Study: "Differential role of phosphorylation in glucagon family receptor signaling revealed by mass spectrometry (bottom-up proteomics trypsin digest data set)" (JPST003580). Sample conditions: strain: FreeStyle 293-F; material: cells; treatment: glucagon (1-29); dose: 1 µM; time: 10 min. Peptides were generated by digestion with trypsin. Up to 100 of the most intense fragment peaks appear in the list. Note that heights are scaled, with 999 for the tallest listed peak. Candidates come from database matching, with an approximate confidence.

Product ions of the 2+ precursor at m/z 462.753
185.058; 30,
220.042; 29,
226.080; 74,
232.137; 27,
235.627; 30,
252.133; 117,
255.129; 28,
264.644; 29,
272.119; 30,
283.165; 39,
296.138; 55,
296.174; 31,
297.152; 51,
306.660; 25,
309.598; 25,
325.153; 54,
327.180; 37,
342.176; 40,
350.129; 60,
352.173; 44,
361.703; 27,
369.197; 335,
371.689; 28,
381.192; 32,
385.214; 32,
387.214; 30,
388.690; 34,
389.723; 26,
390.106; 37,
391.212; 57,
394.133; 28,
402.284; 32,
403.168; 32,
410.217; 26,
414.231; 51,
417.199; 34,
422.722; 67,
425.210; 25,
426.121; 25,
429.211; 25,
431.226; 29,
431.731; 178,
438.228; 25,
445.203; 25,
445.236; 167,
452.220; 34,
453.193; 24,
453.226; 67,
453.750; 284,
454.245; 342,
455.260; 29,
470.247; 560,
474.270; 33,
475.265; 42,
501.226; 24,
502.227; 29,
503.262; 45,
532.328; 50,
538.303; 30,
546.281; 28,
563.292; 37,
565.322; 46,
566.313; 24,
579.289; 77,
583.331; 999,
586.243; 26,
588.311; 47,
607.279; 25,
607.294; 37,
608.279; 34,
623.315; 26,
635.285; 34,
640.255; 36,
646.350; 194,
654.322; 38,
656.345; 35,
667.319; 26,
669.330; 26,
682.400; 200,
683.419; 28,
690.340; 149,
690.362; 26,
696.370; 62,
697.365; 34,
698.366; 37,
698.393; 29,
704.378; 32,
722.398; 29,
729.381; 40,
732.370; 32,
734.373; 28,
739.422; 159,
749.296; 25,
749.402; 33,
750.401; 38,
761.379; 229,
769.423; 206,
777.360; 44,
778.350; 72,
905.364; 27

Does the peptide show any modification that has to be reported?
Yes, modified as follows: carbamidomethylation on the N-terminus.

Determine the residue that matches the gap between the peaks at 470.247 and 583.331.
Observed 113.084, residue mass 113.084, matched to leucine or isoleucine (L/I).

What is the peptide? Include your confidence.
(cam)-QGVLTHGR
ID confidence: probable, 85%

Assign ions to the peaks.
583.331 y5, 470.247 y4, 454.245 p-17^2, 369.197 y3, 453.750 p-18^2, 682.400 y6, 739.422 y7, 226.080 b2-17, 453.226 y4-17, 325.153 b3-17, 565.322 y5-18, 352.173 y3-17, 342.176 b3, 283.165 y5-18^2, 732.370 b7-18, 235.627 y4^2, 538.303 b5-18, 722.398 y7-17, 455.260 b4, 361.703 y7-17^2, 232.137 y2

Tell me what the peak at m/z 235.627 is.
m/z 235.627 is y4^2: the last 4 residues (THGR), charge 2+.

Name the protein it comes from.
Small ribosomal subunit protein eS6 (RPS6, P62753), residues 65 to 72.